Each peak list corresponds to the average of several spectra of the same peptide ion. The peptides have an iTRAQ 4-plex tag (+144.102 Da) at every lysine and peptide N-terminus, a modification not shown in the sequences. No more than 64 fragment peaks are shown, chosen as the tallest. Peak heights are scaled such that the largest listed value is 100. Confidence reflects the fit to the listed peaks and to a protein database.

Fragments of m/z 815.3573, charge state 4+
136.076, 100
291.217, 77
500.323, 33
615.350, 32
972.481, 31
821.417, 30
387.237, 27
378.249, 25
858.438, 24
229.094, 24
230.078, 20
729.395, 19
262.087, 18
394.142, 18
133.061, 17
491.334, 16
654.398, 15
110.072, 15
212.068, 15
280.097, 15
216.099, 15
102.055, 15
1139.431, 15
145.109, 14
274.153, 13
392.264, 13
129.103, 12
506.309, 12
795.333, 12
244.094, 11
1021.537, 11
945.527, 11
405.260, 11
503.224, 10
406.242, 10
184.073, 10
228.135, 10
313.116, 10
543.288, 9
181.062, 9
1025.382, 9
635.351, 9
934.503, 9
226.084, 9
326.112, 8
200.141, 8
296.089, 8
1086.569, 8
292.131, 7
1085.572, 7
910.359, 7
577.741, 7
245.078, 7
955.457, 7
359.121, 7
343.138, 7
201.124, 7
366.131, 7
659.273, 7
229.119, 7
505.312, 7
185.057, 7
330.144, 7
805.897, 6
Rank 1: EDNYEDDNYSYDITNNQSLGEENTK
Assignment confidence: 0.99
Matched intensity: 37%
Assigned peaks: 136.076 Y immonium, 291.217 y(1), 821.417 y(6), 102.055 E immonium, 1139.431 b(8), 145.109 whole tag, 274.153 b(1), 392.264 y(2), 506.309 y(3), 795.333 b(5), 1021.537 y(8), 503.224 b(3), 1025.382 b(7), 635.351 y(4), 934.503 y(7), 910.359 b(6), 366.131 internal-SYD, 330.144 internal-TNN

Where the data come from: Sample: Plasmodium falciparum. Frag. method: HCD.